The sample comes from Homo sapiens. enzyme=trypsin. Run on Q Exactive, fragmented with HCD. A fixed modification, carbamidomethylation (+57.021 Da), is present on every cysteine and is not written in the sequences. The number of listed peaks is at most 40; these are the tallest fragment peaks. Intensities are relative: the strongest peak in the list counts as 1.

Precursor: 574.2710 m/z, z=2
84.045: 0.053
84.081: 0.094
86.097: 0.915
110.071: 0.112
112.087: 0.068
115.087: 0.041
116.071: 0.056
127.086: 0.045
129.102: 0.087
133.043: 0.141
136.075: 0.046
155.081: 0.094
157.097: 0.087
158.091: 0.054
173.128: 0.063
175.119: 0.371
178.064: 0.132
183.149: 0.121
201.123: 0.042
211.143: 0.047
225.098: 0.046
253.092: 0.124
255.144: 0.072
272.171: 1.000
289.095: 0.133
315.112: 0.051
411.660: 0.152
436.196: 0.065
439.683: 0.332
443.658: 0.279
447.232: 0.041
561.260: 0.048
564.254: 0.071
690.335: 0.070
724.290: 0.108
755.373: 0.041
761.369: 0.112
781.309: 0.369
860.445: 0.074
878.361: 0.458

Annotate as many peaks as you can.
[(86.097, "L/I immonium"), (878.361, "y7"), (175.119, "y1"), (781.309, "y6"), (439.683, "y7(2+)"), (133.043, "C(cam) immonium"), (289.095, "int CQ"), (183.149, "int IP-CO"), (724.290, "y5"), (155.081, "int PG"), (129.102, "a2"), (157.097, "b2"), (564.254, "y4"), (112.087, "R-NH3 immonium"), (436.196, "y3"), (158.091, "y1-NH3"), (84.045, "Q-NH3 immonium"), (315.112, "int PGC"), (211.143, "int IP"), (127.086, "int PG-CO")]

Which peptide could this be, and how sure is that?
VGIPGCQTCR
Confidence in the match: 0.99
Competing matches: nothing close

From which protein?
Bone marrow proteoglycan (PRG2, P13727), residues 99 to 108.

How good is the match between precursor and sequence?
The error is 0.0 ppm, given a calculated m/z of 574.2710.

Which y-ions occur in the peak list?
y1, y3, y4, y5, y6 and y7.

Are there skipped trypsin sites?
No, none.